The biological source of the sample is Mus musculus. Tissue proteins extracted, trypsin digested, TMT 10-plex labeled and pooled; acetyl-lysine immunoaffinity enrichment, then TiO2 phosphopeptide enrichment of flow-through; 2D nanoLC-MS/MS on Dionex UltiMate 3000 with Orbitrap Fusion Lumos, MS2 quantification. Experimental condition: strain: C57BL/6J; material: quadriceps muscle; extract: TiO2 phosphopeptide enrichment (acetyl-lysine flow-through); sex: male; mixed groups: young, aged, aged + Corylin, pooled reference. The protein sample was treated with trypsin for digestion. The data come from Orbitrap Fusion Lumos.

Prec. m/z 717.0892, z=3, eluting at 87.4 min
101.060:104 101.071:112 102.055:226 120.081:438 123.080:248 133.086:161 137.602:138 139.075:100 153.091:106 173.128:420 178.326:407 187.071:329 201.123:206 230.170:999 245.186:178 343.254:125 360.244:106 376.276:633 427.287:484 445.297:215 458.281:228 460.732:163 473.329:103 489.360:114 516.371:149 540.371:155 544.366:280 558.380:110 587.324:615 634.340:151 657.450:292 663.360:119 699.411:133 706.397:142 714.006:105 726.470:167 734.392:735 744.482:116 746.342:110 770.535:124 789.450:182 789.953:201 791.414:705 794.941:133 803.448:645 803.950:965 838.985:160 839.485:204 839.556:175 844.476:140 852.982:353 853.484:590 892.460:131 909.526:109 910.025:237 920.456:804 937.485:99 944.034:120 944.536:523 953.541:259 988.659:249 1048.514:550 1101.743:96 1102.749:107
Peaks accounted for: 101.071 imm Q, 102.055 imm E, 120.081 imm F, 173.128 int. LS-28, 187.071 int. GE, 201.123 int. LS, 230.170 intact tag, 245.186 y2, 343.254 b1, 427.287 y4-18, 445.297 y4, 458.281 b2, 540.371 int. LSK[+229.1629]-18, 544.366 y5, 558.380 int. LSK[+229.1629], 587.324 b3, 657.450 int. LSK[+229.1629]V, 706.397 a4, 734.392 b4, 791.414 b5, 794.941 b10-17^2, 803.448 b10^2, 803.950 b10^2 isotope, 844.476 b11-17^2, 852.982 b11^2, 853.484 b11^2 isotope, 892.460 a6, 909.526 b12^2, 910.025 b12^2 isotope, 920.456 b6, 944.034 b13-18^2, 944.536 b13-17^2, 988.659 y7, 1048.514 b7, 1101.743 y8, 1102.749 y8 isotope
Putative peptide: [+229.1629]-LDEFGEQLSK[+229.1629]VISLI
How sure: 99%
Alternatives: nothing close
Modifications: a TMT 6/10/11-plex tag on the N-terminus and a TMT 6/10/11-plex tag on K10; Precursor mass error: +0.5 ppm; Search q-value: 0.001; Neutral mass: 2148.246 Da; Order not shown by the fragments: S9-K10